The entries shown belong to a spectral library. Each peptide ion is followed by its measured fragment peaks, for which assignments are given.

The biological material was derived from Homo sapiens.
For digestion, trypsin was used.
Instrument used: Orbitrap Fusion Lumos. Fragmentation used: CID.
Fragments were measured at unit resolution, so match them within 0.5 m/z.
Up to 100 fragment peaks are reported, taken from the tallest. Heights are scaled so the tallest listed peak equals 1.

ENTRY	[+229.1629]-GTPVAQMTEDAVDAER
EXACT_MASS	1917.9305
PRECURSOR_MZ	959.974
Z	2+
m/z (Th) | Abundance | label
287.24 | 0.055 | b1+
316.18 | 0.024 | 
340.17 | 0.030 | 
344.23 | 0.074 | 
358.19 | 0.020 | y3-NH3+
360.25 | 0.130 | a2+
370.20 | 0.018 | b2-H2O+
375.21 | 0.469 | y3+
376.18 | 0.033 | y3+ isotope
388.24 | 0.280 | b2+
423.23 | 0.021 | 
441.30 | 0.031 | 
457.25 | 0.019 | a3+
467.27 | 0.023 | b3-H2O+
473.21 | 0.036 | y4-NH3+
490.18 | 0.068 | y4+
556.38 | 0.127 | a4+
566.29 | 0.018 | 
584.34 | 0.295 | b4+
589.31 | 0.040 | y5+
621.07 | 0.018 | 
627.38 | 0.058 | a5+
642.24 | 0.019 | 
643.24 | 0.020 | y6-NH3+
655.37 | 0.217 | b5+
656.38 | 0.019 | b5+ isotope
659.54 | 0.019 | 
660.31 | 1.000 | y6+
661.19 | 0.117 | y6+ isotope
665.72 | 0.020 | 
672.39 | 0.035 | 
739.43 | 0.018 | 
755.43 | 0.052 | a6+
757.37 | 0.037 | 
758.43 | 0.029 | 
765.35 | 0.020 | 
766.46 | 0.049 | b6-NH3+
775.34 | 0.214 | y7+
776.35 | 0.047 | y7+ isotope
783.40 | 0.312 | b6+
784.35 | 0.021 | b6+ isotope
859.49 | 0.037 | 
870.38 | 0.017 | 
872.37 | 0.036 | 
886.45 | 0.054 | 
904.47 | 0.082 | y8+
914.53 | 0.203 | b7+
916.02 | 0.041 | 
929.16 | 0.066 | 
938.12 | 0.616 | 
942.32 | 0.127 | 
951.15 | 0.387 | parent-H2O++
971.47 | 0.019 | 
1005.59 | 0.195 | y9+
1015.56 | 0.088 | b8+
1116.71 | 0.022 | 
1126.75 | 0.051 | 
1136.06 | 0.026 | 
1136.69 | 0.286 | 
1144.87 | 0.202 | 
1162.62 | 0.021 | 
1215.60 | 0.033 | 
1241.70 | 0.080 | b10-H2O+
1242.75 | 0.027 | b10-H2O+ isotope
1246.48 | 0.034 | y11-H2O+
1247.51 | 0.132 | y11-NH3+
1259.60 | 0.895 | b10+
1260.58 | 0.239 | b10+ isotope
1264.55 | 0.152 | y11+
1265.64 | 0.041 | y11+ isotope
1330.65 | 0.109 | b11+
1331.57 | 0.024 | b11+ isotope
1335.56 | 0.357 | y12+
1336.53 | 0.069 | y12+ isotope
1411.68 | 0.017 | b12-H2O+
1429.71 | 0.144 | b12+
1430.64 | 0.026 | b12+ isotope
1434.69 | 0.042 | y13+
1462.53 | 0.019 | 
1500.75 | 0.037 | 
1513.70 | 0.026 | y14-H2O+
1526.77 | 0.068 | b13-H2O+
1527.68 | 0.030 | 
1531.65 | 0.819 | y14+
1532.73 | 0.255 | y14+ isotope
1544.77 | 0.700 | b13+
1545.49 | 0.054 | 
1546.09 | 0.083 | 
1615.78 | 0.049 | b14+
1632.75 | 0.066 | y15+
1689.75 | 0.087 | 
1743.69 | 0.033 | 
1744.85 | 0.205 | b15+
1745.86 | 0.033 | b15+ isotope
1746.71 | 0.032 | 
1760.78 | 0.135 | 
1761.78 | 0.188 | 
1762.82 | 0.058 | 
1763.78 | 0.133 | 
1764.82 | 0.082 | 
Estimated probability: 0.99

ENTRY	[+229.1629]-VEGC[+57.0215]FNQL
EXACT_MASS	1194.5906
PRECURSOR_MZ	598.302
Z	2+
m/z (Th) | Abundance | label
242.16 | 0.024 | y2-H2O+
243.08 | 0.050 | y2-NH3+
260.14 | 0.025 | y2+
262.10 | 0.024 | 
329.24 | 0.052 | b1+
339.15 | 0.018 | 
357.19 | 0.044 | y3-NH3+
358.15 | 0.011 | y3-NH3+ isotope
366.10 | 0.024 | 
373.16 | 0.043 | 
374.17 | 0.035 | y3+
376.22 | 0.016 | 
390.15 | 0.024 | 
397.84 | 0.012 | 
411.74 | 0.059 | 
446.39 | 0.013 | 
454.66 | 0.013 | 
458.25 | 0.044 | b2+
459.31 | 0.016 | b2+ isotope
468.75 | 0.108 | 
469.59 | 0.012 | 
477.27 | 0.090 | 
478.26 | 0.019 | 
479.34 | 0.012 | 
499.19 | 0.018 | 
504.23 | 0.037 | y4-NH3+
515.20 | 0.025 | b3+
521.26 | 0.023 | y4+
524.12 | 0.103 | 
532.85 | 1.000 | 
534.10 | 0.018 | 
558.37 | 0.045 | 
562.19 | 0.013 | 
563.25 | 0.011 | 
567.28 | 0.290 | 
571.64 | 0.024 | 
572.50 | 0.015 | 
575.20 | 0.019 | 
576.27 | 0.014 | 
577.67 | 0.038 | 
578.79 | 0.051 | 
581.02 | 0.306 | 
583.45 | 0.037 | 
584.21 | 0.027 | 
586.49 | 0.039 | 
588.28 | 0.015 | 
589.60 | 0.460 | parent-H2O++
657.34 | 0.016 | 
675.29 | 0.216 | b4+
676.26 | 0.034 | b4+ isotope
721.22 | 0.013 | 
738.30 | 0.015 | 
804.40 | 0.012 | 
822.42 | 0.194 | b5+
823.59 | 0.028 | b5+ isotope
850.33 | 0.012 | 
867.38 | 0.027 | y7+
936.49 | 0.115 | b6+
937.76 | 0.013 | 
1064.55 | 0.014 | 
Estimated probability: 0.99

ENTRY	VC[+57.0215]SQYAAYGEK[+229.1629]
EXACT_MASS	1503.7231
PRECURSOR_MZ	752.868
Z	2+
m/z (Th) | Abundance | label
243.08 | 0.016 | 
260.14 | 0.051 | b2+
346.14 | 0.011 | 
347.20 | 0.014 | 
376.24 | 0.225 | y1+
377.16 | 0.016 | y1+ isotope
417.15 | 0.016 | 
432.18 | 0.016 | 
445.13 | 0.013 | 
457.15 | 0.024 | b4-H2O+
475.19 | 0.049 | b4+
503.22 | 0.026 | 
504.22 | 0.012 | 
505.30 | 0.125 | y2+
506.20 | 0.012 | y2+ isotope
515.77 | 0.022 | y7++
516.50 | 0.012 | 
521.16 | 0.023 | 
529.27 | 0.014 | 
531.26 | 0.018 | 
539.19 | 0.044 | 
544.28 | 0.012 | 
561.23 | 0.026 | 
562.27 | 1.000 | y3+
563.35 | 0.050 | y3+ isotope
565.19 | 0.012 | 
572.37 | 0.017 | 
579.83 | 0.024 | y8++
592.17 | 0.013 | 
593.27 | 0.032 | 
600.30 | 0.022 | 
601.30 | 0.014 | 
602.32 | 0.020 | 
603.25 | 0.017 | 
610.17 | 0.068 | 
614.49 | 0.069 | 
620.27 | 0.044 | b5-H2O+
621.20 | 0.028 | 
623.28 | 0.074 | y9++
637.47 | 0.016 | 
638.24 | 0.174 | b5+
639.30 | 0.023 | b5+ isotope
654.32 | 0.021 | 
664.19 | 0.039 | 
666.20 | 0.020 | 
669.42 | 0.014 | 
671.28 | 0.030 | 
674.18 | 0.016 | 
679.03 | 0.017 | 
681.27 | 0.072 | a6+
684.26 | 0.023 | 
689.32 | 0.017 | 
691.24 | 0.055 | b6-H2O+
692.36 | 0.042 | 
694.54 | 0.017 | 
698.48 | 0.035 | 
699.66 | 0.012 | 
703.36 | 0.053 | y10++
707.40 | 0.017 | 
708.49 | 0.013 | 
709.30 | 0.185 | b6+
710.26 | 0.023 | b6+ isotope
721.08 | 0.026 | 
724.17 | 0.017 | 
725.36 | 0.706 | y4+
726.30 | 0.090 | y4+ isotope
735.16 | 0.073 | 
743.86 | 0.126 | parent-H2O++
762.27 | 0.034 | b7-H2O+
763.27 | 0.027 | 
765.45 | 0.013 | 
780.31 | 0.195 | b7+
781.43 | 0.023 | b7+ isotope
783.37 | 0.012 | 
795.61 | 0.017 | 
796.45 | 0.555 | y5+
797.46 | 0.065 | y5+ isotope
817.60 | 0.013 | 
827.19 | 0.012 | 
834.39 | 0.026 | 
844.37 | 0.037 | 
866.69 | 0.017 | 
867.59 | 0.596 | y6+
898.44 | 0.026 | 
908.60 | 0.021 | 
915.59 | 0.034 | 
925.38 | 0.068 | b8-H2O+
926.45 | 0.056 | 
943.59 | 0.446 | b8+
982.51 | 0.013 | 
1000.47 | 0.064 | b9+
1030.71 | 0.319 | y7+
1111.46 | 0.018 | 
1112.49 | 0.016 | 
1129.57 | 0.126 | b10+
1130.72 | 0.014 | b10+ isotope
1158.58 | 0.054 | y8+
1228.58 | 0.012 | 
1245.65 | 0.185 | y9+
1246.63 | 0.037 | y9+ isotope
Estimated probability: 0.99

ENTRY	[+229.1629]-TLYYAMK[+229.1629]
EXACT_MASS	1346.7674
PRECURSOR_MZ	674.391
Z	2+
m/z (Th) | Abundance | label
230.52 | 0.093 | 
248.18 | 0.119 | 
331.21 | 0.117 | b1+
343.15 | 0.101 | 
376.22 | 0.214 | y1+
377.55 | 0.128 | 
390.22 | 0.087 | 
444.06 | 0.110 | 
476.68 | 0.086 | 
486.45 | 0.147 | 
507.14 | 0.115 | y2+
518.21 | 0.128 | 
524.50 | 0.083 | 
545.18 | 0.088 | 
547.42 | 0.110 | 
552.25 | 0.085 | 
554.94 | 0.082 | 
563.32 | 0.085 | 
564.41 | 0.104 | 
568.08 | 0.105 | 
570.79 | 0.191 | 
573.78 | 0.082 | 
577.30 | 0.149 | 
578.39 | 0.759 | y3+
579.47 | 0.170 | 
581.45 | 0.106 | 
586.39 | 0.179 | 
589.04 | 0.147 | 
591.26 | 0.092 | 
594.03 | 0.186 | 
597.13 | 0.221 | 
604.77 | 0.221 | 
607.38 | 0.543 | b3+
609.03 | 0.139 | 
611.64 | 0.100 | 
617.55 | 0.231 | 
619.57 | 0.124 | 
621.00 | 0.187 | 
625.17 | 0.175 | 
626.28 | 1.000 | 
629.91 | 0.110 | 
631.13 | 0.203 | 
631.76 | 0.101 | 
636.33 | 0.135 | 
636.96 | 0.083 | 
638.58 | 0.324 | 
639.43 | 0.158 | 
640.28 | 0.087 | 
641.77 | 0.260 | 
642.85 | 0.200 | 
643.77 | 0.103 | 
644.73 | 0.326 | 
647.10 | 0.135 | 
647.70 | 0.198 | 
648.36 | 0.196 | 
649.28 | 0.159 | 
651.93 | 0.260 | 
653.00 | 0.260 | 
653.71 | 0.124 | 
656.44 | 0.708 | 
657.45 | 0.431 | 
658.48 | 0.251 | 
659.30 | 0.224 | 
660.35 | 0.298 | 
661.17 | 0.134 | 
662.50 | 0.250 | 
663.29 | 0.122 | 
665.31 | 0.751 | parent-H2O++
665.99 | 0.209 | 
668.07 | 0.151 | 
703.11 | 0.158 | 
721.10 | 0.097 | 
732.06 | 0.081 | 
741.28 | 0.227 | y4+
757.57 | 0.082 | 
770.55 | 0.187 | b4+
782.52 | 0.150 | 
820.31 | 0.109 | 
827.59 | 0.174 | 
835.11 | 0.141 | 
836.38 | 0.081 | 
841.46 | 0.096 | b5+
862.57 | 0.151 | 
864.99 | 0.082 | 
889.41 | 0.090 | 
904.43 | 0.235 | y5+
905.56 | 0.100 | y5+ isotope
931.99 | 0.157 | 
933.05 | 0.144 | 
972.85 | 0.089 | 
987.52 | 0.091 | 
1017.61 | 0.142 | y6+
1018.28 | 0.124 | 
1062.76 | 0.089 | 
1189.52 | 0.319 | 
1190.58 | 0.445 | 
1191.49 | 0.360 | 
1192.61 | 0.243 | 
1193.62 | 0.328 | 
1194.65 | 0.098 | 
Estimated probability: 0.98

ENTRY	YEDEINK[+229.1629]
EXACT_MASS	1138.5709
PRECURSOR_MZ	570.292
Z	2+
m/z (Th) | Abundance | label
202.22 | 0.023 | 
230.16 | 0.016 | 
245.13 | 0.040 | 
265.13 | 0.088 | a2+
289.24 | 0.030 | 
293.14 | 0.130 | b2+
321.08 | 0.014 | 
322.12 | 0.015 | 
358.18 | 0.047 | 
374.15 | 0.012 | 
376.30 | 0.193 | y1+
388.23 | 0.045 | 
389.26 | 0.014 | 
390.17 | 0.012 | 
401.03 | 0.042 | 
406.18 | 0.019 | 
407.36 | 0.012 | 
408.18 | 0.094 | b3+
409.29 | 0.014 | b3+ isotope
415.83 | 0.019 | 
423.13 | 0.016 | 
424.26 | 0.037 | y5++
441.17 | 0.016 | 
456.31 | 0.014 | 
469.31 | 0.026 | 
472.47 | 0.032 | 
473.21 | 0.042 | y2-NH3+
474.18 | 0.018 | y2-NH3+ isotope
480.03 | 0.013 | 
487.17 | 0.031 | 
488.94 | 0.029 | 
489.67 | 0.022 | 
490.32 | 1.000 | y2+
491.26 | 0.065 | y2+ isotope
496.18 | 0.012 | 
497.94 | 0.012 | 
501.26 | 0.021 | 
502.24 | 0.012 | 
503.22 | 0.013 | 
505.21 | 0.044 | 
507.01 | 0.020 | 
509.10 | 0.027 | 
515.94 | 0.060 | 
517.16 | 0.015 | 
519.15 | 0.050 | b4-H2O+
521.25 | 0.025 | 
526.31 | 0.012 | 
528.24 | 0.016 | 
530.19 | 0.012 | 
531.18 | 0.013 | 
533.36 | 0.020 | 
534.22 | 0.440 | 
537.15 | 0.232 | b4+
537.87 | 0.017 | 
538.79 | 0.071 | 
540.27 | 0.016 | 
542.38 | 0.029 | 
543.51 | 0.025 | 
545.11 | 0.014 | 
546.28 | 0.013 | 
547.62 | 0.052 | 
548.37 | 0.031 | 
549.64 | 0.071 | 
552.24 | 0.079 | 
553.06 | 0.097 | 
555.59 | 0.015 | 
556.78 | 0.032 | 
557.49 | 0.022 | 
558.13 | 0.018 | 
561.37 | 0.412 | parent-H2O++
588.27 | 0.051 | 
589.29 | 0.029 | 
595.33 | 0.014 | 
602.36 | 0.013 | 
603.50 | 0.313 | y3+
605.40 | 0.014 | 
614.22 | 0.014 | 
622.25 | 0.126 | a5+
632.20 | 0.074 | b5-H2O+
633.06 | 0.012 | b5-H2O+ isotope
650.26 | 0.316 | b5+
651.30 | 0.031 | b5+ isotope
715.95 | 0.018 | 
717.38 | 0.034 | 
718.40 | 0.027 | 
724.17 | 0.012 | 
732.43 | 0.089 | y4+
746.30 | 0.012 | 
747.23 | 0.020 | b6-NH3+
764.55 | 0.079 | 
767.62 | 0.031 | 
779.46 | 0.012 | 
818.44 | 0.049 | 
819.44 | 0.065 | 
829.40 | 0.013 | 
830.50 | 0.014 | 
847.44 | 0.303 | y5+
848.60 | 0.022 | y5+ isotope
965.46 | 0.012 | 
1009.37 | 0.015 | 
Estimated probability: 0.99